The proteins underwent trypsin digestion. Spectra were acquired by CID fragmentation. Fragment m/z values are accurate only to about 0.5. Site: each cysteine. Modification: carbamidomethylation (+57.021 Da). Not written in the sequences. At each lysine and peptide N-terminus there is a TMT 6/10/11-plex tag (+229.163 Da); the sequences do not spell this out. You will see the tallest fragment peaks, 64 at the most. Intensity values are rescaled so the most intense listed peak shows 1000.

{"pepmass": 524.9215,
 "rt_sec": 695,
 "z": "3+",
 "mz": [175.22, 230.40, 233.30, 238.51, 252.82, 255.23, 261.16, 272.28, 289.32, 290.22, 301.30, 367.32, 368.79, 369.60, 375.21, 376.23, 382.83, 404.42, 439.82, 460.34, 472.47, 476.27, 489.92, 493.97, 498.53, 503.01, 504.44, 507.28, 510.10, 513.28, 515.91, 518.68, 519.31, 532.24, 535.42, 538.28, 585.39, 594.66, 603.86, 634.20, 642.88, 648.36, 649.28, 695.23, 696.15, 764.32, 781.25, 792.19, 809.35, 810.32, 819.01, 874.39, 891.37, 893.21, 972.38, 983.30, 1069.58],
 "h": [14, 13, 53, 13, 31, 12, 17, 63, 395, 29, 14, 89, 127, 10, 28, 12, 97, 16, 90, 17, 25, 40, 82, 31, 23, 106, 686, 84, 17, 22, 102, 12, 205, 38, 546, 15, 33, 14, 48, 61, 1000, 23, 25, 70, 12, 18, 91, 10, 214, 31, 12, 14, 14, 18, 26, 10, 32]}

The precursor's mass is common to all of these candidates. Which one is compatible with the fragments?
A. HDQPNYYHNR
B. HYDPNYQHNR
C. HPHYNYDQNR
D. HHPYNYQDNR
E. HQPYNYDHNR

Option D.

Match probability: 99%
Marked peaks: b8++ at 642.88; b2+ at 504.44; y8++ at 535.42; y2+ at 289.32; y6+ at 809.35; p-H2O+++ at 519.31; b4++ at 382.83; b5++ at 439.82; b1+ at 367.32; y5+ at 695.23; y2-NH3+ at 272.28; y9++ at 603.86; a2+ at 476.27; y4+ at 532.24; b7++ at 585.39; y8+ at 1069.58; b2++ at 252.82; y6+ isotope at 810.32; y7+ at 972.38; y5+ isotope at 696.15